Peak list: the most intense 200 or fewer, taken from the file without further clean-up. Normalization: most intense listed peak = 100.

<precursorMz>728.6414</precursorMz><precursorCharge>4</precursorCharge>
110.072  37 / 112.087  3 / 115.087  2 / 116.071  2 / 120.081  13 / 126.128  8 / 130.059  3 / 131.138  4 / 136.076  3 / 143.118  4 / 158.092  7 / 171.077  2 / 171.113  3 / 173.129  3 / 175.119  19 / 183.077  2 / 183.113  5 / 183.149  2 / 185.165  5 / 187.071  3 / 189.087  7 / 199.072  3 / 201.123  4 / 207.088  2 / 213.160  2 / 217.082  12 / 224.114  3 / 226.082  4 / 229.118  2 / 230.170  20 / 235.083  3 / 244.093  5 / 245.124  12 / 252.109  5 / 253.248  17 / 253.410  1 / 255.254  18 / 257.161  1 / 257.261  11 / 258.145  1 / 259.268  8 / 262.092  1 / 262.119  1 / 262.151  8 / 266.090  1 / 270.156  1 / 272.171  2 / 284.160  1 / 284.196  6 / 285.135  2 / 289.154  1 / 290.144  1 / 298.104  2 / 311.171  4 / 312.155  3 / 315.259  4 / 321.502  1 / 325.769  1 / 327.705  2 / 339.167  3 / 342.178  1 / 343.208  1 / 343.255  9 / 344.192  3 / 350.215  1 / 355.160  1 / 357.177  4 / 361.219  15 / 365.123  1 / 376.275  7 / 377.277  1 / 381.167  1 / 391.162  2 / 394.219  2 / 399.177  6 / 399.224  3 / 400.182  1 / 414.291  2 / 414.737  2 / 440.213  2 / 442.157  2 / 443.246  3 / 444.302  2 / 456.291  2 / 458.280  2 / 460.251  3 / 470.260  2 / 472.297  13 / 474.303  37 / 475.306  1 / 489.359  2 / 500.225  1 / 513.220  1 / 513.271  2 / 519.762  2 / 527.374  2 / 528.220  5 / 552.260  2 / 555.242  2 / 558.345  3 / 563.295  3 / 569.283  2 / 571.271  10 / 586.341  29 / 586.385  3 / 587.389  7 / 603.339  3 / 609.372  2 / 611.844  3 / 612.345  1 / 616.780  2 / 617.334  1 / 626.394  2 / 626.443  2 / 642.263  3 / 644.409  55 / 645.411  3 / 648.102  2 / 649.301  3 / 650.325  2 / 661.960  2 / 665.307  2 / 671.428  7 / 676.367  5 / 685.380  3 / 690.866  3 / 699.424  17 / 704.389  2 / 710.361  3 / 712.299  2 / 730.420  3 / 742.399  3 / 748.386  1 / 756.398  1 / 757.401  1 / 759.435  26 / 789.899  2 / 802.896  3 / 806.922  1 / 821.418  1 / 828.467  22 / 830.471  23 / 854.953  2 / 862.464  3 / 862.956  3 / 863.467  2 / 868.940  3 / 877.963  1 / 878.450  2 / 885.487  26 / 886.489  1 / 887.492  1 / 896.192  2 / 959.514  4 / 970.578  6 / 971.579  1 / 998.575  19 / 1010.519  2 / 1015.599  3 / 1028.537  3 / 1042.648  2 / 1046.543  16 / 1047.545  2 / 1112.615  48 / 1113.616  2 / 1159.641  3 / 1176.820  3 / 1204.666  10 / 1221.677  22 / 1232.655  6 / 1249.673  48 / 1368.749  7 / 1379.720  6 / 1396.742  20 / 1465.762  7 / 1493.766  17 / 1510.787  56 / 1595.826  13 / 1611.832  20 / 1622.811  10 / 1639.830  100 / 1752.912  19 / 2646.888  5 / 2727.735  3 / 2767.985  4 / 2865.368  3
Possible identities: {"[TMT6plex]-IENIEGLNHFNEILSEADGIIVSR": "firm"}
Elemental formula: C125[13C]4H208N33[15N]O42 | Calculated mass: 2910.5290 Da | Matched intensity: 77% | Backbone bonds with an ion: 23 of 23 | Protein's organism: Pisum sativum
Fragment ions: H immonium at 110.07 | R-NH3 immonium at 112.09 | F immonium at 120.08 | reporter ion at 126.13 | reporter ion at 131.14 | internal-GL-CO at 143.12 | y1-NH3 at 158.09 | internal-GL at 171.11 | internal-LS-CO at 173.13 | y1 at 175.12 | internal-LS-H2O at 183.11 | internal-IV-CO at 185.17 | internal-EG at 187.07 | internal-SE-CO at 189.09 | internal-SE-H2O at 199.07 | internal-LS at 201.12 | internal-IV at 213.16 | internal-SE at 217.08 | internal-NH-CO at 224.11 | internal-EN-H2O at 226.08 | tag ion at 230.17 | internal-EN at 244.09 | y2-NH3 at 245.12 | internal-NH at 252.11 | internal-FN at 262.12 | y2 at 262.15 | internal-GII at 284.20 | internal-HF at 285.14 | a1 at 315.26 | internal-ENI-H2O at 339.17 | y3-H2O at 343.21 | b1 at 343.26 | y3-NH3 at 344.19 | internal-ENI at 357.18 | y3 at 361.22 | internal-FNE at 391.16 | internal-NHF at 399.18 | internal-DGII at 399.22 | internal-NHF isotope at 400.18 | internal-EILS at 443.25 | a2 at 444.30 | y4-H2O at 456.29 | internal-NEIL at 470.26 | b2 at 472.30 | y4 at 474.30 | y4 isotope at 475.31 | internal-NHFN at 513.22 | internal-HFNE at 528.22 | a3 at 558.35 | b3 at 586.34 | y5 at 587.39 | y6-H2O at 626.39 | y6 at 644.41 | y6 isotope at 645.41 | a4 at 671.43 | b4 at 699.42 | y7 at 759.44 | b5 at 828.47 | y8 at 830.47 | b6 at 885.49 | b6 isotope at 886.49 | b6 2nd isotope at 887.49 | y9 at 959.51 | a7 at 970.58 | a7 isotope at 971.58 | b7 at 998.58 | y10-H2O at 1028.54 | y10 at 1046.54 | y10 isotope at 1047.55 | b8 at 1112.62 | b8 isotope at 1113.62 | y11 at 1159.64 | a9 at 1221.68 | b9-NH3 at 1232.66 | b9 at 1249.67 | a10 at 1368.75 | b10-NH3 at 1379.72 | b10 at 1396.74 | b11-NH3 at 1493.77 | b11 at 1510.79 | a12 at 1611.83 | b12-NH3 at 1622.81 | b12 at 1639.83 | b13 at 1752.91

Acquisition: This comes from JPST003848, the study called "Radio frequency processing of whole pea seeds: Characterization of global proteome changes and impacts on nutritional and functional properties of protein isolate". Source species: Lathyrus oleraceus subsp. oleraceus. Conditions of this sample: material: seed protein isolate. Digestion enzyme: trypsin. MS used: Q Exactive.